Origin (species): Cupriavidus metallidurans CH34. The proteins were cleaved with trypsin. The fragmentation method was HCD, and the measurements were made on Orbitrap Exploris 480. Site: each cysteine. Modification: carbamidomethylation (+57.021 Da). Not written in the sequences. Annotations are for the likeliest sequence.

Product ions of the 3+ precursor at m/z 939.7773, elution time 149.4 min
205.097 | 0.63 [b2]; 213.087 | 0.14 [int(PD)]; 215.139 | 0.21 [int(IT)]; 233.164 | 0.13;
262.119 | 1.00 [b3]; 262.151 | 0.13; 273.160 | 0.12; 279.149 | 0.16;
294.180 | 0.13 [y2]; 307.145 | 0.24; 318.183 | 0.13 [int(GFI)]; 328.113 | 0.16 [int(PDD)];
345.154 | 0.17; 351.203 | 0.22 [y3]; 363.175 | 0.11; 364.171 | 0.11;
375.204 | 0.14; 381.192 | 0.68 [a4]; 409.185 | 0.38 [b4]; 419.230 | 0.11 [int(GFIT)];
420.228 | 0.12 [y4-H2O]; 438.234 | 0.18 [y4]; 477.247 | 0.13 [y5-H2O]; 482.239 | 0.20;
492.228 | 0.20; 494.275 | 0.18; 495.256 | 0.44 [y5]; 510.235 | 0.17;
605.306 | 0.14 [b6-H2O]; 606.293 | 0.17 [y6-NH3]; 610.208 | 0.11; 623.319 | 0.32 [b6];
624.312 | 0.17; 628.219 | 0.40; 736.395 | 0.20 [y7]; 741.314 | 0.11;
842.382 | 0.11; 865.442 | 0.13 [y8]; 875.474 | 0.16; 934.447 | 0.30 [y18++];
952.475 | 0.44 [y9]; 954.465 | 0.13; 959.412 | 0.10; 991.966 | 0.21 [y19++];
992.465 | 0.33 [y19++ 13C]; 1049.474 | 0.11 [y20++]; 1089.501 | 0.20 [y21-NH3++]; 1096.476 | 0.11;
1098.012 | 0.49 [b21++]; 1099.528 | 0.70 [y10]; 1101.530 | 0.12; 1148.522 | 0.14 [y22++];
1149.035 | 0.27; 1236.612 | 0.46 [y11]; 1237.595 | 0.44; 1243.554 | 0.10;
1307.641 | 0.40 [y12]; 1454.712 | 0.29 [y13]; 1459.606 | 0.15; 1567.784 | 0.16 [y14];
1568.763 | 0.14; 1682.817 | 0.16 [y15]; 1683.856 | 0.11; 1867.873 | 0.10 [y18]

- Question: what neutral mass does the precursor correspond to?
  2816.310 Da, from (m/z − 1.00728) × 3.

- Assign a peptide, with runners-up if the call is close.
  GFGFITPDDGGADLFAHFSEIQGSGFK
How sure: almost certain

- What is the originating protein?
  Cold shock-like protein CspA (csp, Q1LAZ9), residues 14 to 40.

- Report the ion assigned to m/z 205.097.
  m/z 205.097 represents b2, namely the first 2 residues (GF), charge 1+.